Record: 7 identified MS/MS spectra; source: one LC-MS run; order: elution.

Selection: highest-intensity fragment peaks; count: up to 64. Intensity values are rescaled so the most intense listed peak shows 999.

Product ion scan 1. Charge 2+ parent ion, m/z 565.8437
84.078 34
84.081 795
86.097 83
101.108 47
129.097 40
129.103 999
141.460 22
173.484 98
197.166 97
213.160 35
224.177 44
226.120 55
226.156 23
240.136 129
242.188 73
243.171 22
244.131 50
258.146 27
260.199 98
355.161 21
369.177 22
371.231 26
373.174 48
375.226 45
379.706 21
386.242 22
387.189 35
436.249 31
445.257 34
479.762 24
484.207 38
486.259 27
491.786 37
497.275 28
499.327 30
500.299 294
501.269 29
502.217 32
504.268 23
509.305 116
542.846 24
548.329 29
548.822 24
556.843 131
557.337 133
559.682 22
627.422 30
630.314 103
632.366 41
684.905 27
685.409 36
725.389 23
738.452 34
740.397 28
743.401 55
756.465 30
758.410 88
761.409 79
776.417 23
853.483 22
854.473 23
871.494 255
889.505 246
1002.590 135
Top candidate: KLKEKEDKL
Estimated confidence: 0.99
Annotation:
84.078 34 n/a
84.081 795 immonium K-NH3
86.097 83 immonium L/I
101.108 47 a1
129.097 40 n/a
129.103 999 n/a
141.460 22 n/a
173.484 98 n/a
197.166 97 n/a
213.160 35 n/a
224.177 44 b2-H2O
226.120 55 n/a
226.156 23 n/a
240.136 129 n/a
242.188 73 b2
243.171 22 y2-NH3
244.131 50 n/a
258.146 27 n/a
260.199 98 y2
355.161 21 KED-H2O internal
369.177 22 EKE-H2O internal
371.231 26 LKE internal
373.174 48 KED internal
375.226 45 y3
379.706 21 n/a
386.242 22 KEK internal
387.189 35 EKE internal
436.249 31 b7++
445.257 34 y7++
479.762 24 n/a
484.207 38 n/a
486.259 27 y4-H2O
491.786 37 b8-NH3++
497.275 28 n/a
499.327 30 b4
500.299 294 b8++
501.269 29 KEDK internal
502.217 32 EKED internal
504.268 23 y4
509.305 116 n/a
542.846 24 n/a
548.329 29 n/a
548.822 24 n/a
556.843 131 precursor-H2O++
557.337 133 precursor-NH3++
559.682 22 n/a
627.422 30 b5
630.314 103 n/a
632.366 41 y5
684.905 27 n/a
685.409 36 n/a
725.389 23 n/a
738.452 34 b6-H2O
740.397 28 n/a
743.401 55 y6-H2O
756.465 30 b6
758.410 88 n/a
761.409 79 y6
776.417 23 n/a
853.483 22 b7-H2O
854.473 23 b7-NH3
871.494 255 b7
889.505 246 y7
1002.590 135 y8

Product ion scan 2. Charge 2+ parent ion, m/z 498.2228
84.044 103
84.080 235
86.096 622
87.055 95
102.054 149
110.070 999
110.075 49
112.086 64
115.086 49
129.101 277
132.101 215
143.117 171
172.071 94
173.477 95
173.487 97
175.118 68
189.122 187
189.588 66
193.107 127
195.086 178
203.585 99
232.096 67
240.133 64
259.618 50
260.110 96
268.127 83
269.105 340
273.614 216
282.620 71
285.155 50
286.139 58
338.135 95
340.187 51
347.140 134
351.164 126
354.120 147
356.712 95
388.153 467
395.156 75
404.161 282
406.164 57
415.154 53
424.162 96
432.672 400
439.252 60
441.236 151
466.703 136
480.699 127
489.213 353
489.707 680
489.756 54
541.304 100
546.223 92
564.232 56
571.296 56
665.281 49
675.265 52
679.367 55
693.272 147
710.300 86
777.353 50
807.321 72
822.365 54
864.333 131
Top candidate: HMHGTENGL
Estimated confidence: 0.99
Annotation:
84.044 103 immonium E-H2O
84.080 235 n/a
86.096 622 immonium L/I
87.055 95 immonium N
102.054 149 immonium E
110.070 999 immonium H
110.075 49 n/a
112.086 64 n/a
115.086 49 n/a
129.101 277 n/a
132.101 215 y1
143.117 171 n/a
172.071 94 NG internal
173.477 95 n/a
173.487 97 n/a
175.118 68 n/a
189.122 187 y2
189.588 66 n/a
193.107 127 n/a
195.086 178 HG internal
203.585 99 n/a
232.096 67 b4++
240.133 64 n/a
259.618 50 n/a
260.110 96 n/a
268.127 83 n/a
269.105 340 b2
273.614 216 b5-H2O++
282.620 71 b5++
285.155 50 y3-H2O
286.139 58 y3-NH3
338.135 95 b6-H2O++
340.187 51 n/a
347.140 134 b6++
351.164 126 n/a
354.120 147 n/a
356.712 95 n/a
388.153 467 b3-H2O
395.156 75 b7-H2O++
404.161 282 b7++
406.164 57 b3
415.154 53 n/a
424.162 96 b8-NH3++
432.672 400 b8++
439.252 60 n/a
441.236 151 n/a
466.703 136 n/a
480.699 127 n/a
489.213 353 precursor-H2O++
489.707 680 precursor-NH3++
489.756 54 n/a
541.304 100 n/a
546.223 92 b5-H2O
564.232 56 b5
571.296 56 n/a
665.281 49 a6
675.265 52 b6-H2O
679.367 55 n/a
693.272 147 b6
710.300 86 y7-NH3
777.353 50 n/a
807.321 72 b7
822.365 54 n/a
864.333 131 b8

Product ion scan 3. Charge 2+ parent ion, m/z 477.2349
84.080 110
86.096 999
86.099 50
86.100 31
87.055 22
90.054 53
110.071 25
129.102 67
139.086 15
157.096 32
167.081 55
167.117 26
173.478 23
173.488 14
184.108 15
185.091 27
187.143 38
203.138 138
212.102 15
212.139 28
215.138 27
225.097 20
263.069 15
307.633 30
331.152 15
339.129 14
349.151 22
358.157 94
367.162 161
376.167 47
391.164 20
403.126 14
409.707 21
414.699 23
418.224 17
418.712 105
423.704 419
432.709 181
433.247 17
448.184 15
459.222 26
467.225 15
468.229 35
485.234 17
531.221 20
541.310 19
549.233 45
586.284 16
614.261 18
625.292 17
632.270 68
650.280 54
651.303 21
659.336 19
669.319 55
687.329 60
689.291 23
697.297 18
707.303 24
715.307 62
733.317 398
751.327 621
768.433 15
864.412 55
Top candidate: KM[+15.9949]DGTTTIA
Estimated confidence: 0.99
Annotation:
84.080 110 immonium K-NH3
86.096 999 immonium L/I
86.099 50 n/a
86.100 31 n/a
87.055 22 n/a
90.054 53 y1
110.071 25 n/a
129.102 67 n/a
139.086 15 n/a
157.096 32 n/a
167.081 55 n/a
167.117 26 n/a
173.478 23 n/a
173.488 14 n/a
184.108 15 n/a
185.091 27 n/a
187.143 38 TI-CO internal
203.138 138 y2
212.102 15 n/a
212.139 28 b2-CH4SO
215.138 27 TI internal
225.097 20 n/a
263.069 15 M[+15.9949]D internal
307.633 30 n/a
331.152 15 n/a
339.129 14 n/a
349.151 22 n/a
358.157 94 n/a
367.162 161 b7-H2O++
376.167 47 b7++
391.164 20 b3
403.126 14 n/a
409.707 21 n/a
414.699 23 n/a
418.224 17 n/a
418.712 105 n/a
423.704 419 b8-H2O++
432.709 181 b8++
433.247 17 n/a
448.184 15 b4
459.222 26 n/a
467.225 15 n/a
468.229 35 precursor-H2O++
485.234 17 b5-CH4SO
531.221 20 b5-H2O
541.310 19 n/a
549.233 45 b5
586.284 16 b6-CH4SO
614.261 18 n/a
625.292 17 n/a
632.270 68 b6-H2O
650.280 54 b6
651.303 21 n/a
659.336 19 n/a
669.319 55 n/a
687.329 60 b7-CH4SO
689.291 23 n/a
697.297 18 n/a
707.303 24 n/a
715.307 62 n/a
733.317 398 b7-H2O
751.327 621 b7
768.433 15 n/a
864.412 55 b8

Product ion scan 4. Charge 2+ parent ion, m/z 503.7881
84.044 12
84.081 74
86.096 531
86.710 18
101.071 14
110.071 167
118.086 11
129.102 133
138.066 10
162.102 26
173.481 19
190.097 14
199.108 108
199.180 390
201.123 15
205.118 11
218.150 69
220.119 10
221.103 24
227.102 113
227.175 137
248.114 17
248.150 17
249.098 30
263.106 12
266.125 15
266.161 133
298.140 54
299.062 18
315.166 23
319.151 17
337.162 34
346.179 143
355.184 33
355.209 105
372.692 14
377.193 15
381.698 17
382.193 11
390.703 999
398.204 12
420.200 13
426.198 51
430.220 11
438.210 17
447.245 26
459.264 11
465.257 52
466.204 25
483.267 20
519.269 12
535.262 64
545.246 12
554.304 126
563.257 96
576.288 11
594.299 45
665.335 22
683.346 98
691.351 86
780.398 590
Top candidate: LLPEAQHKA
Estimated confidence: 0.99
Annotation:
84.044 12 immonium E-H2O
84.081 74 immonium K-NH3
86.096 531 immonium L/I
86.710 18 n/a
101.071 14 immonium Q
110.071 167 immonium H
118.086 11 n/a
129.102 133 n/a
138.066 10 n/a
162.102 26 n/a
173.481 19 n/a
190.097 14 n/a
199.108 108 PE-CO internal
199.180 390 a2
201.123 15 y2-NH3
205.118 11 n/a
218.150 69 y2
220.119 10 n/a
221.103 24 n/a
227.102 113 PE internal
227.175 137 b2
248.114 17 n/a
248.150 17 n/a
249.098 30 n/a
263.106 12 n/a
266.125 15 QH internal
266.161 133 HK internal
298.140 54 PEA internal
299.062 18 n/a
315.166 23 n/a
319.151 17 n/a
337.162 34 AQH internal
346.179 143 n/a
355.184 33 n/a
355.209 105 y3
372.692 14 n/a
377.193 15 n/a
381.698 17 y7-H2O++
382.193 11 y7-NH3++
390.703 999 y7++
398.204 12 n/a
420.200 13 n/a
426.198 51 PEAQ internal
430.220 11 n/a
438.210 17 n/a
447.245 26 y8++
459.264 11 b8++
465.257 52 y4-H2O
466.204 25 EAQH internal
483.267 20 y4
519.269 12 n/a
535.262 64 n/a
545.246 12 n/a
554.304 126 y5
563.257 96 PEAQH internal
576.288 11 n/a
594.299 45 n/a
665.335 22 y6-H2O
683.346 98 y6
691.351 86 PEAQHK internal
780.398 590 y7

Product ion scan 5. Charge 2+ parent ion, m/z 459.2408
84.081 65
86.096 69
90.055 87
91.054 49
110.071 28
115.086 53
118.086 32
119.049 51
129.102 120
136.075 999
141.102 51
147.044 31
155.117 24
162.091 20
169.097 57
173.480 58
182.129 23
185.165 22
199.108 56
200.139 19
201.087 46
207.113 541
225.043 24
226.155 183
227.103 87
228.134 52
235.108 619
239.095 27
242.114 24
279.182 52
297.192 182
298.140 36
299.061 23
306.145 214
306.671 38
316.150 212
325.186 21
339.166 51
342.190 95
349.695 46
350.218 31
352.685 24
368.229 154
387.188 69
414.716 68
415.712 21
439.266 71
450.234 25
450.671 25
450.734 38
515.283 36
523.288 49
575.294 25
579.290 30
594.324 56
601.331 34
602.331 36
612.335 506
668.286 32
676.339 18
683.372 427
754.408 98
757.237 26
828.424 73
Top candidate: YAAPKAPEA
Estimated confidence: 0.99
Annotation:
84.081 65 immonium K-NH3
86.096 69 n/a
90.055 87 y1
91.054 49 n/a
110.071 28 n/a
115.086 53 n/a
118.086 32 n/a
119.049 51 n/a
129.102 120 n/a
136.075 999 immonium Y
141.102 51 AP-CO internal
147.044 31 n/a
155.117 24 n/a
162.091 20 n/a
169.097 57 AP internal
173.480 58 n/a
182.129 23 n/a
185.165 22 n/a
199.108 56 PE-CO internal
200.139 19 KA internal
201.087 46 y2-H2O
207.113 541 a2
225.043 24 n/a
226.155 183 PK internal
227.103 87 PE internal
228.134 52 n/a
235.108 619 b2
239.095 27 n/a
242.114 24 n/a
279.182 52 n/a
297.192 182 APK internal
298.140 36 y3-H2O
299.061 23 n/a
306.145 214 b3
306.671 38 y6++
316.150 212 y3
325.186 21 n/a
339.166 51 n/a
342.190 95 y7++
349.695 46 n/a
350.218 31 n/a
352.685 24 n/a
368.229 154 AAPK internal
387.188 69 y4
414.716 68 b8++
415.712 21 n/a
439.266 71 n/a
450.234 25 precursor-H2O++
450.671 25 n/a
450.734 38 n/a
515.283 36 y5
523.288 49 PKAPE internal
575.294 25 n/a
579.290 30 n/a
594.324 56 y6-H2O
601.331 34 n/a
602.331 36 b6
612.335 506 y6
668.286 32 n/a
676.339 18 n/a
683.372 427 y7
754.408 98 y8
757.237 26 n/a
828.424 73 b8

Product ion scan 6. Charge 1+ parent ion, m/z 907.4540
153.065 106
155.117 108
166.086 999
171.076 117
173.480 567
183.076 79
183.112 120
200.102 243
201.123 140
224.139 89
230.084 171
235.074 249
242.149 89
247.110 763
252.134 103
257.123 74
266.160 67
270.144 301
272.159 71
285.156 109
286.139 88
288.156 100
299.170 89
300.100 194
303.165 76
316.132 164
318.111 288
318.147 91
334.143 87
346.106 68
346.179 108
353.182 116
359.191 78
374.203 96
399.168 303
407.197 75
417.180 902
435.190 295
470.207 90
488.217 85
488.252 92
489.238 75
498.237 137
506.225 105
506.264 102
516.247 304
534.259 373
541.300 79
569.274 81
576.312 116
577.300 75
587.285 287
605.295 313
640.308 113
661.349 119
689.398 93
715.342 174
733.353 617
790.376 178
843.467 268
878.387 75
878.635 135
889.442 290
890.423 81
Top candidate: VM[+15.9949]STVAQGV
Estimated confidence: 0.99
Annotation:
153.065 106 n/a
155.117 108 n/a
166.086 999 n/a
171.076 117 n/a
173.480 567 n/a
183.076 79 n/a
183.112 120 b2-CH4SO
200.102 243 AQ internal
201.123 140 TV internal
224.139 89 n/a
230.084 171 n/a
235.074 249 M[+15.9949]S internal
242.149 89 n/a
247.110 763 b2
252.134 103 n/a
257.123 74 AQG internal
266.160 67 n/a
270.144 301 b3-CH4SO
272.159 71 TVA internal
285.156 109 y3-H2O
286.139 88 n/a
288.156 100 STV internal
299.170 89 VAQ internal
300.100 194 n/a
303.165 76 y3
316.132 164 n/a
318.111 288 n/a
318.147 91 n/a
334.143 87 b3
346.106 68 n/a
346.179 108 n/a
353.182 116 n/a
359.191 78 STVA internal
374.203 96 y4
399.168 303 n/a
407.197 75 a4
417.180 902 b4-H2O
435.190 295 b4
470.207 90 n/a
488.217 85 n/a
488.252 92 n/a
489.238 75 n/a
498.237 137 n/a
506.225 105 n/a
506.264 102 a5
516.247 304 b5-H2O
534.259 373 b5
541.300 79 b6-CH4SO
569.274 81 n/a
576.312 116 n/a
577.300 75 a6
587.285 287 b6-H2O
605.295 313 b6
640.308 113 n/a
661.349 119 y7
689.398 93 n/a
715.342 174 b7-H2O
733.353 617 b7
790.376 178 b8
843.467 268 n/a
878.387 75 n/a
878.635 135 n/a
889.442 290 precursor-H2O
890.423 81 precursor-NH3

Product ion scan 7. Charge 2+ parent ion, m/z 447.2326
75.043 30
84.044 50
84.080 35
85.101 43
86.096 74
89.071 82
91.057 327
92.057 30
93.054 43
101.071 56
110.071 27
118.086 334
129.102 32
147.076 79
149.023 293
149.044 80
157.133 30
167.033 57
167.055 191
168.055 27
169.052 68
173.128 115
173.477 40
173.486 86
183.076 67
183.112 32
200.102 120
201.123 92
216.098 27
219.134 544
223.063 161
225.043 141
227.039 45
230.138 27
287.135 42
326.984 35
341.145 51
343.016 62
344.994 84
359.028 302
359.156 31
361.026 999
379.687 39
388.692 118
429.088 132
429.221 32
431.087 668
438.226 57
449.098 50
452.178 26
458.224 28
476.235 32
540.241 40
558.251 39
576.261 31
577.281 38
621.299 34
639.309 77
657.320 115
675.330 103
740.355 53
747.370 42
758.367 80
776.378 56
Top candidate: AQSSTTVTV
Estimated confidence: 0.99
Annotation:
75.043 30 n/a
84.044 50 immonium Q-NH3
84.080 35 n/a
85.101 43 n/a
86.096 74 n/a
89.071 82 n/a
91.057 327 n/a
92.057 30 n/a
93.054 43 n/a
101.071 56 immonium Q
110.071 27 n/a
118.086 334 y1
129.102 32 n/a
147.076 79 n/a
149.023 293 n/a
149.044 80 n/a
157.133 30 n/a
167.033 57 n/a
167.055 191 n/a
168.055 27 n/a
169.052 68 n/a
173.128 115 n/a
173.477 40 n/a
173.486 86 n/a
183.076 67 b2-NH3
183.112 32 n/a
200.102 120 b2
201.123 92 y2-H2O
216.098 27 n/a
219.134 544 y2
223.063 161 n/a
225.043 141 n/a
227.039 45 n/a
230.138 27 n/a
287.135 42 b3
326.984 35 n/a
341.145 51 n/a
343.016 62 n/a
344.994 84 n/a
359.028 302 n/a
359.156 31 n/a
361.026 999 n/a
379.687 39 n/a
388.692 118 n/a
429.088 132 n/a
429.221 32 n/a
431.087 668 n/a
438.226 57 precursor-H2O++
449.098 50 n/a
452.178 26 n/a
458.224 28 n/a
476.235 32 n/a
540.241 40 n/a
558.251 39 b6-H2O
576.261 31 b6
577.281 38 n/a
621.299 34 n/a
639.309 77 n/a
657.320 115 b7-H2O
675.330 103 b7
740.355 53 n/a
747.370 42 n/a
758.367 80 b8-H2O
776.378 56 b8

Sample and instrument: Taxonomy: Homo sapiens. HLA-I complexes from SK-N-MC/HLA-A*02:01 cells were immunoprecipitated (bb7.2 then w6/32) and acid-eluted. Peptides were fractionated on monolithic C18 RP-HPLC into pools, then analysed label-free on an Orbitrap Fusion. The sample: run type: fraction series; strain: SK-N-MC expressing HLA-A*02:01; material: cells; health: Ewing sarcoma; treatment: interferon gamma; dose: 100 IU/mL; time: 24 h; extract: HLA class I peptides (bb7.2 immunoprecipitation); fraction: 10. Enzyme: none (no digestion step). Acquisition details: instrument Orbitrap Fusion, fragmentation HCD.